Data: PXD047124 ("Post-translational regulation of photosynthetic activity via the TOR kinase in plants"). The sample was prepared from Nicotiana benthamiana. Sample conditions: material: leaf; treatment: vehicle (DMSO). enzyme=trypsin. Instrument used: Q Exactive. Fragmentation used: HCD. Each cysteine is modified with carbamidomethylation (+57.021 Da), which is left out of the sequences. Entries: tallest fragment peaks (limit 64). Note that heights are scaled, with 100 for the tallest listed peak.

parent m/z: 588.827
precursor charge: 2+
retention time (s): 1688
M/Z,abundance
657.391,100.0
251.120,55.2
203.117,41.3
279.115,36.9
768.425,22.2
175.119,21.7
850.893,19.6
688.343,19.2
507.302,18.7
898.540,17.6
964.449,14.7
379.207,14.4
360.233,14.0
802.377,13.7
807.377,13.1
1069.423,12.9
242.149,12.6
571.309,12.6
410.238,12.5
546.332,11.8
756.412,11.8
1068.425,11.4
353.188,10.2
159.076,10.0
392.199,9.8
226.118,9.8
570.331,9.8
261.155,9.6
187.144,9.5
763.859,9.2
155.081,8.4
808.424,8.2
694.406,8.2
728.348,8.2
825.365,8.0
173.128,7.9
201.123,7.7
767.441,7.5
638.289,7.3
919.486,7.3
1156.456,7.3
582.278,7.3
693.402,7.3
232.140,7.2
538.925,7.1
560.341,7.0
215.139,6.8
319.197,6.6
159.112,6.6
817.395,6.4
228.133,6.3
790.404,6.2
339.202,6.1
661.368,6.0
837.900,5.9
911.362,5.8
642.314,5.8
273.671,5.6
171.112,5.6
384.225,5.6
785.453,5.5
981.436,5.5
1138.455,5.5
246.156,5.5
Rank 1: FMLQPGALATK
Assignment confidence: 99%
Also possible: none in contention
Modifications: none; Molecular formula: C54H89N13O14S; Monoisotopic mass: 1175.6373 Da; Intensity explained: 40%; Bond coverage: 5 of 10; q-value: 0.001; Order not fixed by the main ion series: F1-M2, G6-L8, A9-K11
What each peak is: 319.20 (y3) | 560.34 (y6) | 657.39 (y7) | 785.45 (y8) | 898.54 (y9) | 279.12 (b2) | 392.20 (b3) | 767.44 (y8-18) | 768.43 (y8-17) | 384.23 (y8-18^2) | 728.35 (b7-17) | 251.12 (a2) | 226.12 (int. PGA) | 242.15 (int. GAL) | 339.20 (int. LQP) | 410.24 (int. PGALA)